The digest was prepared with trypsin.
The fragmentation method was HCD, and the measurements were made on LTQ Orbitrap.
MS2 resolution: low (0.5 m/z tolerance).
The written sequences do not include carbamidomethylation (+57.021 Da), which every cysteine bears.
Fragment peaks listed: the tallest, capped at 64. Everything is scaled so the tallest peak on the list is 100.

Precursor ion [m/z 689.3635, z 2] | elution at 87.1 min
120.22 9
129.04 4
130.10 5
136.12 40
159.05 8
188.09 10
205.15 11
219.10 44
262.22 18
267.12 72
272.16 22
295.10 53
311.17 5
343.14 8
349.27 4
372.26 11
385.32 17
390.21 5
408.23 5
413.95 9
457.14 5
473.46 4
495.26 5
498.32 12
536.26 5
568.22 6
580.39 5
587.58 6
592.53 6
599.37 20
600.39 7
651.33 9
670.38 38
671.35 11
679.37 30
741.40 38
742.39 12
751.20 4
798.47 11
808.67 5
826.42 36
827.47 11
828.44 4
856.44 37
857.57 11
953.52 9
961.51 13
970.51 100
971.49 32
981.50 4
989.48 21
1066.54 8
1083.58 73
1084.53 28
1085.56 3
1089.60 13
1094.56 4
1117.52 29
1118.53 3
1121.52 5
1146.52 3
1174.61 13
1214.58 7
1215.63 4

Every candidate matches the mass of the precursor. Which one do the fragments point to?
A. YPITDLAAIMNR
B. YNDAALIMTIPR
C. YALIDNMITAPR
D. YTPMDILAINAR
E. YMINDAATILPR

Answer: E, YMINDAATILPR.

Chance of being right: 0.99
Peak labels: 272.16 [y2 +PR], 385.32 [y3 +L], 498.32 [y4 +I], 599.37 [y5 +T], 670.38 [y6 +A], 741.40 [y7 +A], 856.44 [y8 +D], 970.51 [y9 +N], 1083.58 [y10 +I], 1214.58 [y11 +M], 295.10 [b2 +YM], 408.23 [b3 +I], 953.52 [y9-NH3], 1066.54 [y10-NH3], 390.21 [b3-H2O], 1089.60 [b10-NH3], 267.12 [a2], 600.39 [y5 isotope], 671.35 [y6 isotope], 742.39 [y7 isotope], 857.57 [y8 isotope], 971.49 [y9 isotope], 1084.53 [y10 isotope], 1215.63 [y11 isotope]